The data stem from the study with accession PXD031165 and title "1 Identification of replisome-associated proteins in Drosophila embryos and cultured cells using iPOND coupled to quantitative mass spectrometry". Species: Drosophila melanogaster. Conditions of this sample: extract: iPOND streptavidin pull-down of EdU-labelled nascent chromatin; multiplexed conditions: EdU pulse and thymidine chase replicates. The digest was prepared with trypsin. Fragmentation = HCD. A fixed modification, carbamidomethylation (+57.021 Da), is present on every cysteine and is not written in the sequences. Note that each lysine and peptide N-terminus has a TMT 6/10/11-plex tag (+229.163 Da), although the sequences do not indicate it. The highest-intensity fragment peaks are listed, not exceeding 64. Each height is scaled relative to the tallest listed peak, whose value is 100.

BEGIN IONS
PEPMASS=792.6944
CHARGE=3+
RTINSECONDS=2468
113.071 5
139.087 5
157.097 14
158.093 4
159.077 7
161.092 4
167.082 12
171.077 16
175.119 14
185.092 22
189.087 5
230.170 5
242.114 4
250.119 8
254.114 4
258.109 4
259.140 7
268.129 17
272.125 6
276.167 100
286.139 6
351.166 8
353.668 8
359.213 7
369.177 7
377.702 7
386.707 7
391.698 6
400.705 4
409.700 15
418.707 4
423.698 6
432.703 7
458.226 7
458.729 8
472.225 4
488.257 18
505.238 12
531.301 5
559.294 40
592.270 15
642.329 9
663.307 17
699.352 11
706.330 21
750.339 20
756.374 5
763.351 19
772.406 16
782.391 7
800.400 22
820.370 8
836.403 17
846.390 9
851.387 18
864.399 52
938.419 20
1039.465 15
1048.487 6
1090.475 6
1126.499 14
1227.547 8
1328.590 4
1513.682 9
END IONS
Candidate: EEAM[+15.9949]GTPSTTSTSTSASGGDTR (confidence 0.99)
Mods: oxidation on M4 | Elemental formula: C89[13C]4H155N26[15N]O43S | Precursor error: +0.7 ppm | Intensity explained: 77% | Bonds covered: 18 of 21 | Protein: UBX domain-containing protein 6 (amls, Q7K0S5) | Organism: Drosophila melanogaster | Order not shown by the fragments: P7-S8, G18-D20
Peaks accounted for:
- y(1), 175.119
- y(2), 276.167
- y(5), 505.238
- y(6), 592.270
- y(7), 663.307
- y(8), 750.339
- y(9), 851.387
- y(10), 938.419
- y(11), 1039.465
- y(12), 1126.499
- y(13), 1227.547
- y(14), 1328.590
- b(1), 359.213
- b(2), 488.257
- b(3), 559.294
- b(4), 706.330
- b(5), 763.351
- b(6), 864.399
- b(8), 1048.487
- y(1)-NH3, 158.093
- y(2)-NH3, 259.140
- b(4)-CH4SO, 642.329
- b(5)-CH4SO, 699.352
- b(6)-CH4SO, 800.400
- b(6)-H2O, 846.390
- a(3), 531.301
- a(6), 836.403
- int(PS-CO), 157.097
- int(GT), 159.077
- int(ST-CO), 161.092
- int(PS-H2O), 167.082
- int(ST-H2O), 171.077
- int(PS), 185.092
- int(ST), 189.087
- int(TPS-H2O), 268.129
- int(TPS), 286.139
- cleaved tag, 230.170